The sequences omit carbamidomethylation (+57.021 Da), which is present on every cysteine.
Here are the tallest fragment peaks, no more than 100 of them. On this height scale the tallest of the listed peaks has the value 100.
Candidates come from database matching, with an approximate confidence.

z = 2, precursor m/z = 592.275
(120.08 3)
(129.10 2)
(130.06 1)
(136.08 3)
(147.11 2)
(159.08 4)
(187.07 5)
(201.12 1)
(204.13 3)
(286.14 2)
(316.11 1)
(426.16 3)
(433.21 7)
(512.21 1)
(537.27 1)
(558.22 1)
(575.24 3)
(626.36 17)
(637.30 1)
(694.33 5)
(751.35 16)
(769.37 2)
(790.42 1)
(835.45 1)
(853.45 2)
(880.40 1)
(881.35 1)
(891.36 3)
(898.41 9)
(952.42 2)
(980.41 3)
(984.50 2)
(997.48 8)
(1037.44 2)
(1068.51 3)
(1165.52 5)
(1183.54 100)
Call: DAVEDLESVGK with a sodium ion in place of a proton (+21.982 Da); the site is not settled - highly likely
Protein match: Dermcidin (DCD, P81605); Position in protein: 86-96; Precursor neutral mass: 1182.535 Da
Ions assigned: 129.10 [y1-H2O] | 147.11 [y1] | 159.08 [a2] | 187.07 [b2] | 204.13 [y2] | 286.14 [b3] | 769.37 [y7] | 880.40 [y8-H2O] | 881.35 [b8] | 898.41 [y8] | 952.42 [a9] | 980.41 [b9] | 997.48 [y9] | 1037.44 [b10] | 1068.51 [y10] | 1183.54 [prec]

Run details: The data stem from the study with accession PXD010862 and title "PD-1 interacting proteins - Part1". The sample was prepared from Mus musculus. Experimental condition: material: CD4+ effector T cells; extract: Strep-Tactin affinity purification of PD-1 complexes. Enzyme: trypsin. These spectra were measured on Orbitrap Fusion Lumos. Note that fragments of known charge are reported as if singly charged.